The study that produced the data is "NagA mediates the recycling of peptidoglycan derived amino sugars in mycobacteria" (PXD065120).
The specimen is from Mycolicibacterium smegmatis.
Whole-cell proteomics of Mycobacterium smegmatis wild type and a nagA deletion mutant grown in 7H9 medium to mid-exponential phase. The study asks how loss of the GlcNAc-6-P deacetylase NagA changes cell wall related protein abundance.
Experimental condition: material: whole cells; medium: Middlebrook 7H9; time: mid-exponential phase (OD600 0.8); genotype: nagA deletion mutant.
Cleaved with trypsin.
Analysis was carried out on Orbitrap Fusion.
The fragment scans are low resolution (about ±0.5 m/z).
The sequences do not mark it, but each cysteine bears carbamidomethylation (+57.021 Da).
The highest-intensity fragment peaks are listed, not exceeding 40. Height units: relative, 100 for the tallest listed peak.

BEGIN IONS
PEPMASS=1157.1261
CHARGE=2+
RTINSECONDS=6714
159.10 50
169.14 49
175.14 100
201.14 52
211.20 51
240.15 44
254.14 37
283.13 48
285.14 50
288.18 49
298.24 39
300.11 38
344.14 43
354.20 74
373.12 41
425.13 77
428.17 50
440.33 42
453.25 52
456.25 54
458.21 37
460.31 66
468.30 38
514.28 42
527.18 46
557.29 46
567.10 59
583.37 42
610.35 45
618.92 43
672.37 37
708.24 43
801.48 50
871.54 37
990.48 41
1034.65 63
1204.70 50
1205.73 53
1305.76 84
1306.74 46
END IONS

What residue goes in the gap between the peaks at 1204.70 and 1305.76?
Gap of 101.06 observed, consistent with residue mass 101.05 for threonine (T).

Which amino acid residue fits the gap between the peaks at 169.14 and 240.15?
The gap is 71.01, which matches alanine (A), residue mass 71.04.

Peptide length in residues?
Residues: 22.

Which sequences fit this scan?
APANAVEELLTGIYAQVLGVER
Confidence: very strong

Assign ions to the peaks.
169.14 -> b2; 175.14 -> y1; 240.15 -> b3; 354.20 -> b4; 425.13 -> b5; 460.31 -> y4; 672.37 -> y6; 871.54 -> y8; 990.48 -> b10-H2O; 1034.65 -> y9; 1204.70 -> y11; 1305.76 -> y12; 1306.74 -> y12 isotope

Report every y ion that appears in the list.
y1, y4, y6, y8, y9, y11 and y12.

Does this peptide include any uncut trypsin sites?
Missed sites: 0.